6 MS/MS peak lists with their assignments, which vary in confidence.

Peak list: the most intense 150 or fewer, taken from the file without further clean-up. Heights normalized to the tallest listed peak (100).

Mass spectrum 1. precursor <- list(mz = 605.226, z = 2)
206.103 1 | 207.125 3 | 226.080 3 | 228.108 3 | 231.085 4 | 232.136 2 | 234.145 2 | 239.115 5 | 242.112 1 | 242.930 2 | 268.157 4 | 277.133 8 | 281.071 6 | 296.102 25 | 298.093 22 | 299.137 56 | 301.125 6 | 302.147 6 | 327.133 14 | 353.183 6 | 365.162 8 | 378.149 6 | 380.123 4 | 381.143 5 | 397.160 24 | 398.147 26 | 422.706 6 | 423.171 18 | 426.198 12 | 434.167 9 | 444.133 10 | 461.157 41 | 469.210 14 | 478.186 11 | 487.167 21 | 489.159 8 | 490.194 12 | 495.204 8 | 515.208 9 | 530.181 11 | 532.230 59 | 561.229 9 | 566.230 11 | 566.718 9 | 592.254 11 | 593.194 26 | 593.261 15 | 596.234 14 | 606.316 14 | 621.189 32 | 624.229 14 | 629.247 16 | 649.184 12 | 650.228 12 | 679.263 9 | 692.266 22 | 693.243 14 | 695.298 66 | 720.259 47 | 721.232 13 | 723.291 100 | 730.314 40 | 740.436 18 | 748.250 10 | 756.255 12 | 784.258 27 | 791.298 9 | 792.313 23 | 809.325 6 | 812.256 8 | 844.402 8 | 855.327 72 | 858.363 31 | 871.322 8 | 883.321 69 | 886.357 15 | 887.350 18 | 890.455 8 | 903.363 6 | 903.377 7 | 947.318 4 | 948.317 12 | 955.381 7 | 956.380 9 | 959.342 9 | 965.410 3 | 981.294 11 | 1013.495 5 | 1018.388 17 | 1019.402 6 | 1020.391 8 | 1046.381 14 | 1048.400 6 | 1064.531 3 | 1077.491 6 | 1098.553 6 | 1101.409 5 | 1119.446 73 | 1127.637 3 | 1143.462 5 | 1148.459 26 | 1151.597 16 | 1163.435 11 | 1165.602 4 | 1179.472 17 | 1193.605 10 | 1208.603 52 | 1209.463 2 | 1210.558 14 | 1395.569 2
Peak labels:
mz,ion
487.167,y(4)
650.228,y(5)
723.291,b(6)
883.321,b(7)
1020.391,b(8)
695.298,a(6)
855.327,a(7)
596.234,parent-H2O^2
Match: GVWGC[+57.0215]YC[+57.0215]HNG (90%)

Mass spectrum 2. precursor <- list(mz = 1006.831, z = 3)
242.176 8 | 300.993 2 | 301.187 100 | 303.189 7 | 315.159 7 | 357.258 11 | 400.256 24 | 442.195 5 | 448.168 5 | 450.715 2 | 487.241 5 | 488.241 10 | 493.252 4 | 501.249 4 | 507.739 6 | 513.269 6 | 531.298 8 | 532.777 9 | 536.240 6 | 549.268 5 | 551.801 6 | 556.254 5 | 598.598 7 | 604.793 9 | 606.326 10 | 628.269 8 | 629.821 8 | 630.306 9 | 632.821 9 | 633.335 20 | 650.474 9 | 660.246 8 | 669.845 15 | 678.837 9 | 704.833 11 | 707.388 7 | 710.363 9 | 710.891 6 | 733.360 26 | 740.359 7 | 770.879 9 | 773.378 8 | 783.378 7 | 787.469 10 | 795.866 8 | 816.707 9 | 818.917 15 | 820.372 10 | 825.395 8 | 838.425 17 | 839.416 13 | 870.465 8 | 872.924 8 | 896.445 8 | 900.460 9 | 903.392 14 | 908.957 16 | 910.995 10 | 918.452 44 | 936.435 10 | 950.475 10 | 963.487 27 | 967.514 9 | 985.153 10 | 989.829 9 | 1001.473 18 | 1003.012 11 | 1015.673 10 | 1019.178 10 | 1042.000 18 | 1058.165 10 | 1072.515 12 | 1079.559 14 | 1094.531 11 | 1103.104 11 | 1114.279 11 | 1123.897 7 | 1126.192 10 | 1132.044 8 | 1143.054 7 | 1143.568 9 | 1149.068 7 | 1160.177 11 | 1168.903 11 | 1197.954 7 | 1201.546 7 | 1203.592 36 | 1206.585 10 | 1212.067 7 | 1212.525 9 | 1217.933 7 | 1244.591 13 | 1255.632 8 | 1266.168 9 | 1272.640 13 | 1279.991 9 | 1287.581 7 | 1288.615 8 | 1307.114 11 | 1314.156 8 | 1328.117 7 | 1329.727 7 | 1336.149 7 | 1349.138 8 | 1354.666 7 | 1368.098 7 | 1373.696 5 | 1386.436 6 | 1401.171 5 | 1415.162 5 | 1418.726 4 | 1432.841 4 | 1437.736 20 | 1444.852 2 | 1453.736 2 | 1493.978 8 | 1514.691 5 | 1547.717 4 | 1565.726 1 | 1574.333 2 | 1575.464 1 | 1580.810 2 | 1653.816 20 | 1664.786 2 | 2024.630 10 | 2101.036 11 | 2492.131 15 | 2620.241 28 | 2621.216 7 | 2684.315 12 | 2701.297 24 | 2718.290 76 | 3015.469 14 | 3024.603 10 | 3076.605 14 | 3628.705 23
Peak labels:
mz,ion
301.187,y(3)
400.256,y(4)
733.360,y(6)
918.452,y(8)
1203.592,y(11)
493.252,b(5)
606.326,b(6)
707.388,b(7)
838.425,b(8)
1079.559,b(11)
669.845,b(13)^2
1437.736,b(14)
2101.036,b(20)
2718.290,b(25)
710.363,b(14)-H2O^2
1042.000,b(20)-H2O^2
2701.297,b(25)-NH3
448.168,internal NWM[+15.9949]
Match: GGHLQLTMLGAMQVSQYGDLANWM[+15.9949]VPGK (55%); alternatively GGHLQLTMLGAMQVSQYGDLANW[+15.9949]MVPGK (35%)

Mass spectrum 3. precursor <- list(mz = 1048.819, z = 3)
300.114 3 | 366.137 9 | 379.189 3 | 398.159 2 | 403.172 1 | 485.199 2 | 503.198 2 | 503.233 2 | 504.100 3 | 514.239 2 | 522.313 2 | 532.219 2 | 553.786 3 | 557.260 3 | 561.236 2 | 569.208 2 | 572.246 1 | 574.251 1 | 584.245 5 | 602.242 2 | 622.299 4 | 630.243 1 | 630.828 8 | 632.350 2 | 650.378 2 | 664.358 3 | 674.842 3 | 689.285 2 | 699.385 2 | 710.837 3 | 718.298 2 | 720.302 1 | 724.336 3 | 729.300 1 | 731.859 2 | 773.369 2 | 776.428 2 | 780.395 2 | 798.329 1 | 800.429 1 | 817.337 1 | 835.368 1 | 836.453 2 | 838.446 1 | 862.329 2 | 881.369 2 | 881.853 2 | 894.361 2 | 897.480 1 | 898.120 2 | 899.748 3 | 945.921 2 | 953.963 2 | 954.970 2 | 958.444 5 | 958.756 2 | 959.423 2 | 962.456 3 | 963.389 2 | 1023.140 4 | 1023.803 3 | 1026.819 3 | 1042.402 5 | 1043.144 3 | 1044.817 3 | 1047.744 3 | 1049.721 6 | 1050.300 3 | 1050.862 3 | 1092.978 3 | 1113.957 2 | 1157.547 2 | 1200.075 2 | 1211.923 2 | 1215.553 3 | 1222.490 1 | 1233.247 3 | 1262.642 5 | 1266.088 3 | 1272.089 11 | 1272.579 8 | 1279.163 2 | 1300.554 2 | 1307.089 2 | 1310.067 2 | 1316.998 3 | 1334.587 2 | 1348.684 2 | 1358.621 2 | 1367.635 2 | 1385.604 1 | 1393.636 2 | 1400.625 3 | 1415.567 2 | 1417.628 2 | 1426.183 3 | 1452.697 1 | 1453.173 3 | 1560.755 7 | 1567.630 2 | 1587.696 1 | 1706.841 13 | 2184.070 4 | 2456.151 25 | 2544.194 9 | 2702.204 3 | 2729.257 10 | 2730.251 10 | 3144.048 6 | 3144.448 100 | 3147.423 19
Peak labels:
mz,ion
522.313,y(4)
836.453,y(7)
553.786,y(10)^2
630.828,y(12)^2
731.859,y(14)^2
780.395,y(15)^2
1706.841,y(16)
953.963,y(18)^2
1200.075,y(22)^2
2456.151,y(23)
1272.089,y(24)^2
2729.257,y(25)
689.285,b(7)
584.245,b(6)-H2O
1043.144,parent-NH3^3
3144.448,parent
1272.579,y(24)^2 M+1
2730.251,y(25) M+1
Match: GGEATWSGSEFEISFPDSPGAQAQADHLPR (90%)

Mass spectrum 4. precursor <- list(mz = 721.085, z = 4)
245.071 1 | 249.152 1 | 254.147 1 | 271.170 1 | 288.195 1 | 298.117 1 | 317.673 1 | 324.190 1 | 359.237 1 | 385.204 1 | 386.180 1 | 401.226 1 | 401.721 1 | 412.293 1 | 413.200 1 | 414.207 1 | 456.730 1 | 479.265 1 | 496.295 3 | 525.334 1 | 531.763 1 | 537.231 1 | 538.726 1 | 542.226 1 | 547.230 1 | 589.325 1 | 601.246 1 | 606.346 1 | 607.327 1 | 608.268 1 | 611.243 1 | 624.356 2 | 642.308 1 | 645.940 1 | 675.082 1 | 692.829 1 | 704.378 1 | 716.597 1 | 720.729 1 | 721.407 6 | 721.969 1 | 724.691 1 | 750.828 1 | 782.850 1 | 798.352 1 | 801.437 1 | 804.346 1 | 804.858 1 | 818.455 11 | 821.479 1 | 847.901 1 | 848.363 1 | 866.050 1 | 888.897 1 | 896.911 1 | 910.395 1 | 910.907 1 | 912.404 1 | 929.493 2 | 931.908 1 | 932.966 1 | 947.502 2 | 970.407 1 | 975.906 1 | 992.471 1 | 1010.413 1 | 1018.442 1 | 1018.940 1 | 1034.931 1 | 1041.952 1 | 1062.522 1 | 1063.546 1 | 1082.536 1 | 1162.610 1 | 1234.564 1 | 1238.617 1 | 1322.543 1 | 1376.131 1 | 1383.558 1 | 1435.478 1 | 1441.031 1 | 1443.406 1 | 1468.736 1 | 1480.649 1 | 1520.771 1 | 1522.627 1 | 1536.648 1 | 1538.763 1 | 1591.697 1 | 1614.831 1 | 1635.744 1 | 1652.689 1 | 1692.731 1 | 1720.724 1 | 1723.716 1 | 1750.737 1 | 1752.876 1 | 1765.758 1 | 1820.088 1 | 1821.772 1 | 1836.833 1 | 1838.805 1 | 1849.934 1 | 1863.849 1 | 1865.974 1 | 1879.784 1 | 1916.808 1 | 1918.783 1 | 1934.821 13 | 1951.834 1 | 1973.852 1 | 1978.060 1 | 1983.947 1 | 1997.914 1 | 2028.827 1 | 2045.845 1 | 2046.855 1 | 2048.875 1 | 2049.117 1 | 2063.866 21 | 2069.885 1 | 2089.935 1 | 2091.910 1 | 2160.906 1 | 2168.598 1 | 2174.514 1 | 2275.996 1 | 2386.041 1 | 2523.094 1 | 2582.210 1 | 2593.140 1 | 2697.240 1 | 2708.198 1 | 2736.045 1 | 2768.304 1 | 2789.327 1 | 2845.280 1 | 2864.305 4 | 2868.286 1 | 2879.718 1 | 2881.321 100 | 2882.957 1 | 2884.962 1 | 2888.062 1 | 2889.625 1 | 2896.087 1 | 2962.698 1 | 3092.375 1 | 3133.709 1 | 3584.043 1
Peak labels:
mz,ion
359.237,y(3)
496.295,y(4)
624.356,y(5)
1838.805,y(16)
2063.866,b(18)
2386.041,b(21)
2523.094,b(22)
479.265,y(4)-NH3
607.327,y(5)-NH3
782.850,y(14)-NH3^2
1821.772,y(16)-NH3
2045.845,b(18)-H2O
2046.855,b(18)-H2O M+1
Match: TTSSERSFFC[+57.0215]PDC[+57.0215]GRGFAHGQHLAR (60%)

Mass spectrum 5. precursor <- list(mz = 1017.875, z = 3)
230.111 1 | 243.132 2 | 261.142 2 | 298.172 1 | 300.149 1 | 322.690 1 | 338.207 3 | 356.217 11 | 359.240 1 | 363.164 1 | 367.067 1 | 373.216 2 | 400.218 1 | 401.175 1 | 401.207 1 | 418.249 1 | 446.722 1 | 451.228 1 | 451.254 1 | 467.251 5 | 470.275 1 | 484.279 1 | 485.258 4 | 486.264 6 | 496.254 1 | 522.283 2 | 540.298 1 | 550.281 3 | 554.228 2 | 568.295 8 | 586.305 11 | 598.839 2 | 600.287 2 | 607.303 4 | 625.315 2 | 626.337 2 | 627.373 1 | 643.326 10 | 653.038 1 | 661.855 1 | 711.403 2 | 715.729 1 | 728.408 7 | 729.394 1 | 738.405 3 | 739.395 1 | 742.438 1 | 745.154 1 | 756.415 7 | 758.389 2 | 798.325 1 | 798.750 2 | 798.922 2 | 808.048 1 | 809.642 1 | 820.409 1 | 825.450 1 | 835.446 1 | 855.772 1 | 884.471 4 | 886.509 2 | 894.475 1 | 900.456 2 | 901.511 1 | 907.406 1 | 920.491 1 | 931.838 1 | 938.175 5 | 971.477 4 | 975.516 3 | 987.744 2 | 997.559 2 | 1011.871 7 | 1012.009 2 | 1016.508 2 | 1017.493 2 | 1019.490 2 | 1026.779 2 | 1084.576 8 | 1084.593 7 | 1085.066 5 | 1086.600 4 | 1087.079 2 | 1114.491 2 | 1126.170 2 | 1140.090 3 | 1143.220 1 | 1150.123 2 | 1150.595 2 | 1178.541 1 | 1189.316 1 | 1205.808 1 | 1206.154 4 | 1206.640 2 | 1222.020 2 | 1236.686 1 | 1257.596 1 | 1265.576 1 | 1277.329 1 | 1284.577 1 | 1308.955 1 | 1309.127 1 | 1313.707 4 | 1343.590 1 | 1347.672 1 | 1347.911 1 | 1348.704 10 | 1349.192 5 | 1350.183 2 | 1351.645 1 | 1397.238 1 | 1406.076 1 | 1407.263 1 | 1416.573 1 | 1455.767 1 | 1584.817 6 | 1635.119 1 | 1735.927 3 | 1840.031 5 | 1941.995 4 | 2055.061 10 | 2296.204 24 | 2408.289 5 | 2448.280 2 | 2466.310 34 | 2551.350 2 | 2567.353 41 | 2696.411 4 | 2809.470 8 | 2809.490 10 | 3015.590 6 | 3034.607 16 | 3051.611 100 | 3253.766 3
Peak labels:
mz,ion
742.438,y(6)
886.509,y(8)
1084.593,y(10)
1313.707,y(12)
1455.767,y(14)
728.408,y(14)^2
1584.817,y(15)
1941.995,y(18)
971.477,y(18)^2
2055.061,y(19)
1084.576,y(20)^2
2296.204,y(21)
2466.310,y(23)
2567.353,y(24)
2696.411,y(25)
1348.704,y(25)^2
2809.490,y(26)
243.132,b(2)
356.217,b(3)
485.258,b(4)
586.305,b(5)
643.326,b(6)
756.415,b(7)
884.471,b(8)
997.559,b(9)
1140.090,y(21)-NH3^2
2448.280,y(23)-H2O
338.207,b(3)-H2O
467.251,b(4)-H2O
568.295,b(5)-H2O
625.315,b(6)-H2O
738.405,b(7)-H2O
1011.871,parent-H2O^3
3051.611,parent
230.111,internal TQ
400.218,internal TGIQ
484.279,internal QLLE
Match: ELLETGIQLLEEVEAATQPTGSKPIQEK (99%)

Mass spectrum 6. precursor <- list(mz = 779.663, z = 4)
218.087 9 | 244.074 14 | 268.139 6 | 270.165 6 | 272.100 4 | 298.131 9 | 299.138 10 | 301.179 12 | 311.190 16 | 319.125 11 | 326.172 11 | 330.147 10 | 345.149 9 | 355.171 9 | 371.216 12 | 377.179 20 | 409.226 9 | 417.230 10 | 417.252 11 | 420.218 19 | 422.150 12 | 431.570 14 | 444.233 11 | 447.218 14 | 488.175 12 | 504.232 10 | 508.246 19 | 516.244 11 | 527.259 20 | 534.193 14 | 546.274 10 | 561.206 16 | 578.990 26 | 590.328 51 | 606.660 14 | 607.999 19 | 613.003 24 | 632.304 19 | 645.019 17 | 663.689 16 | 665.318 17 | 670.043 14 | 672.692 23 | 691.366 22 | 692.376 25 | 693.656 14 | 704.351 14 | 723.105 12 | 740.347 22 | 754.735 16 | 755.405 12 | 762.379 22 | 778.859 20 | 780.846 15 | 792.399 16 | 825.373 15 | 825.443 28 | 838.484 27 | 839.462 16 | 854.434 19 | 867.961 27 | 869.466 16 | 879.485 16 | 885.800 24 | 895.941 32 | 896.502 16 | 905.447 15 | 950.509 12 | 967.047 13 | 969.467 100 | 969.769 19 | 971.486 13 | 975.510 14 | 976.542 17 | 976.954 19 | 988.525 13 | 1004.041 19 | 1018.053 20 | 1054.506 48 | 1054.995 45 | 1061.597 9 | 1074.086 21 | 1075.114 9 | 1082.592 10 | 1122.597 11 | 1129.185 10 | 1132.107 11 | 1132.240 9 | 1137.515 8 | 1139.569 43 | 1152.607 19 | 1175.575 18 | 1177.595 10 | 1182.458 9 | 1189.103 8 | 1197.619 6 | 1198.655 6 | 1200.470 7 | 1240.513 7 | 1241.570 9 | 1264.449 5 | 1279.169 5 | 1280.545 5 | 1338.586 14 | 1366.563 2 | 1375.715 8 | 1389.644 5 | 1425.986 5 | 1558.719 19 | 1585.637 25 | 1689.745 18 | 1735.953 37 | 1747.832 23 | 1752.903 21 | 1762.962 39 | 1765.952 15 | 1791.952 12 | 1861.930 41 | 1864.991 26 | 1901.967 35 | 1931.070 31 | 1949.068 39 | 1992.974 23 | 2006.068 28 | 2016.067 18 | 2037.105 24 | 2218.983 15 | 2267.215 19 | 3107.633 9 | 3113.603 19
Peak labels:
mz,ion
420.218,y(3)
590.328,y(5)
691.366,y(6)
854.434,y(7)
969.467,y(8)
1139.569,y(10)
516.244,b(4)
825.443,b(13)^2
1762.962,b(14)
1074.086,b(18)^2
754.735,b(19)^3
2016.067,b(17)-H2O
1122.597,b(19)-H2O^2
Match: IWTDRPERPC[+57.0215]KPLLTLGLDYTGISWK (90%)

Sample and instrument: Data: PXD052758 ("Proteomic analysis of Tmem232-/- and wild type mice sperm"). The sample under study is from Mus musculus. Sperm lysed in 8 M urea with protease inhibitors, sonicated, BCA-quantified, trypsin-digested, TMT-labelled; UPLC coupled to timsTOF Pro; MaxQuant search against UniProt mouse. Cleavage enzyme: trypsin. Recorded on timsTOF Pro. Multiply charged fragments may be listed at their singly charged m/z, since the data were charge-deconvoluted.